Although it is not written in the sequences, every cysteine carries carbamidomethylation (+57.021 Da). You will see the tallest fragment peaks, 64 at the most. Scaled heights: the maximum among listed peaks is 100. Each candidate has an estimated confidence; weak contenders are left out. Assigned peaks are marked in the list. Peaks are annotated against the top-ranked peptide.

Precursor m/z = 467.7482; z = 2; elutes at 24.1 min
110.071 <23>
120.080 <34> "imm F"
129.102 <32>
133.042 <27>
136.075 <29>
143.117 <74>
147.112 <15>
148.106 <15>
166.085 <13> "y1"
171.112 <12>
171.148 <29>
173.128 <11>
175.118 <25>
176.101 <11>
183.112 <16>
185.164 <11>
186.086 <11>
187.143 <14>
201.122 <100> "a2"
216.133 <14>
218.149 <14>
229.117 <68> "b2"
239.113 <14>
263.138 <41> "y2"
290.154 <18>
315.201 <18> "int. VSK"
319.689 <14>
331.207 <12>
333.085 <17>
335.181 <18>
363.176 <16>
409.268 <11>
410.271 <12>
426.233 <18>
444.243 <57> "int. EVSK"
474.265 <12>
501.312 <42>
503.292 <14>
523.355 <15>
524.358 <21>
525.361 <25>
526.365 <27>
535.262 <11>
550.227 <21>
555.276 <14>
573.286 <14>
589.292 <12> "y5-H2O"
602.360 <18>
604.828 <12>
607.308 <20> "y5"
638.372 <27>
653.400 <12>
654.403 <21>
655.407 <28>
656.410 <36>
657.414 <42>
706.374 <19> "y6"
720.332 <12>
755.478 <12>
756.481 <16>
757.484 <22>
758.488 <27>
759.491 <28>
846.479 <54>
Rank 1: VEVSKEPF
Est. probability: 50%
Alternative assignments: nothing close

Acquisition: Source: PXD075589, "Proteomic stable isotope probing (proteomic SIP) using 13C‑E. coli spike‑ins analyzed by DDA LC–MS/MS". Experimental condition: organism: mouse gut microbiome with Escherichia coli spike-in; material: feces peptides spiked with E. coli peptides; treatment: 13C-labeled E. coli peptide spike-in; dose: 50 atom% 13C. Protein cleavage by trypsin. Instrument: Orbitrap Fusion, HCD.